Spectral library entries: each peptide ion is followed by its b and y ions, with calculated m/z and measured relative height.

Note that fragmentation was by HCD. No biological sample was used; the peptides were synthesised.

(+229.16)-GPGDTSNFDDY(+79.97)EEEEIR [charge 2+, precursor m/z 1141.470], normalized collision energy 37
175.119	480	y1
287.192	390	b1
288.203	539	y2
384.244	30	b2
417.246	200	y3
441.266	90	b3
546.288	230	y4
556.293	999	b4
657.341	150	b5
675.331	180	y5
744.373	100	b6
804.373	40	y6
858.415	180	b7
998.378	20	y16^2+
1005.484	90	b8
1047.403	300	y7
1120.511	210	b9
1162.430	240	y8
1235.538	220	b10
1277.457	50	y9
1424.525	60	y10
1478.567	30	b11
1538.568	30	y11
1607.610	30	b12
1625.600	30	y12
1726.648	110	y13
1736.653	20	b13
1994.738	20	b15
1995.749	20	y16

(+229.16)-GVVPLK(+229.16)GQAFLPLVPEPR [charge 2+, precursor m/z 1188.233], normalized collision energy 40
175.119	190	y1
272.172	789	y2
287.192	410	b1
386.260	999	b2
485.328	599	b3
498.267	250	y4
582.381	30	b4
597.336	70	y5
654.924	120	b9^2+
695.465	70	b5
710.420	20	y6
728.458	230	b10^2+
785.000	130	b11^2+
807.472	190	y7
841.004	20	y13^2+
890.068	20	b13^2+
920.556	30	y8
946.072	60	y15^2+
995.606	20	y16^2+
1052.723	40	b6
1067.625	40	y9
1109.745	20	b7
1138.662	50	y10
1237.803	40	b8
1266.720	20	y11
1308.840	20	b9
1323.742	80	y12
1455.909	20	b10
1891.137	20	y15

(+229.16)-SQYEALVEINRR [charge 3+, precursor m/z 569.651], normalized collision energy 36
166.114	20	y2^2+
175.119	569	y1
223.135	30	y3^2+
279.677	310	y4^2+
317.202	70	b1
331.220	30	y2
344.198	90	y5^2+
393.733	130	y6^2+
445.261	480	b2
450.275	100	y7^2+
485.793	380	y8^2+
550.315	110	y9^2+
558.347	110	y4
608.324	400	b3
631.846	80	y10^2+
687.390	200	y5
695.875	80	y11^2+
737.367	709	b4
766.917	200	b11^2+
786.458	140	y6
808.404	999	b5
899.542	60	y7
921.488	480	b6
970.579	50	y8
1020.556	50	b7
1149.599	90	b8
1262.683	40	y10
1376.726	20	b10

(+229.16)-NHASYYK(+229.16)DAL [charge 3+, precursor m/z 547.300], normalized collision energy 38
132.102	120	y1
241.140	999	b2^2+
276.658	500	b3^2+
320.174	739	b4^2+
344.213	310	b1
401.706	110	b5^2+
481.272	739	b2
552.309	150	b3
639.341	220	b4
661.867	50	b7^2+
675.424	300	y4
719.380	80	b8^2+
802.405	70	b5
838.487	270	y5
1001.551	140	y6
1088.583	140	y7

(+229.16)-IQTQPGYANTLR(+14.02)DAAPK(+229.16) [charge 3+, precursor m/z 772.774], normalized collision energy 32
343.254	579	b1
376.276	100	y1
471.313	380	b2
473.328	869	y2
544.366	210	y3
572.361	190	b3
615.403	460	y4
700.419	739	b4
730.430	430	y5
793.946	100	b12^2+
808.952	999	y13^2+
851.460	340	b13^2+
854.493	130	b6
872.981	210	y14^2+
886.978	90	b14^2+
922.497	160	b15^2+
923.505	490	y15^2+
987.534	749	y16^2+
1017.557	130	b7
1616.896	80	y13

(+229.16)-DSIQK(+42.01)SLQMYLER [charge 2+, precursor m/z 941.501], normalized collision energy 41
175.119	999	y1
304.162	110	y2
345.197	919	b1
417.246	120	y3
432.229	949	b2
465.758	80	b6^2+
545.313	470	b3
580.309	110	y4
586.330	30	b8^2+
673.372	519	b4
711.349	100	y5
839.408	50	y6
843.477	220	b5
930.509	210	b6
952.492	50	y7
1039.524	80	y8
1043.593	50	b7
1171.652	80	b8
1209.630	60	y9
1302.693	20	b9
1337.688	30	y10
1537.804	30	y12